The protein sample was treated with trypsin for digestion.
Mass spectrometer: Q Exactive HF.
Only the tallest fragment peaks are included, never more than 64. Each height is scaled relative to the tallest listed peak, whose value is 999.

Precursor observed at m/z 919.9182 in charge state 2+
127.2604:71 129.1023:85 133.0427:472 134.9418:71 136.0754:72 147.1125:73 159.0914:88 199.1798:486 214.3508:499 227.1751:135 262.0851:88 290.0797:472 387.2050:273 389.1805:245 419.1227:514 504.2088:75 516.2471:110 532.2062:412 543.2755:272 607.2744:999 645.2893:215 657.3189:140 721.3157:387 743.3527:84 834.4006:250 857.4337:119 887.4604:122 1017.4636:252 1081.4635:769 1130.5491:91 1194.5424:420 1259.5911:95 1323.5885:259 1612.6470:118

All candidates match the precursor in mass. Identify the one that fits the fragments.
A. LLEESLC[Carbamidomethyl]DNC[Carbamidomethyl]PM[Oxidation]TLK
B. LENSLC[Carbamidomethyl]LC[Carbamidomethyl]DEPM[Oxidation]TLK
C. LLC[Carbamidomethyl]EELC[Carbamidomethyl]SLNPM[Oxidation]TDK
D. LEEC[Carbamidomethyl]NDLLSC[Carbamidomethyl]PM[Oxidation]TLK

LLC[Carbamidomethyl]EELC[Carbamidomethyl]SLNPM[Oxidation]TDK, labeled C. b and y ions with a match: 3 for A, 1 for B, 12 for C and 2 for D.

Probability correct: 99%
Identified fragments:
y1 147.1125
y5 607.2744
y6 721.3157
y7 834.4006
y9 1081.4635
y10 1194.5424
y11 1323.5885
y13 1612.6470
b2 227.1751
b3 387.2050
b4 516.2471
b5 645.2893
y1-H2O 129.1023
y5-CH4SO 543.2755
y6-CH4SO 657.3189
y8-CH4SO 857.4337
y9-CH4SO 1017.4636
y10-CH4SO 1130.5491
y11-CH4SO 1259.5911
a2 199.1798
int(C[Carbamidomethyl]E-CO) 262.0851
int(C[Carbamidomethyl]E) 290.0797
int(C[Carbamidomethyl]EE) 419.1227
int(LC[Carbamidomethyl]EE) 532.2062
immonium C(cam) 133.0427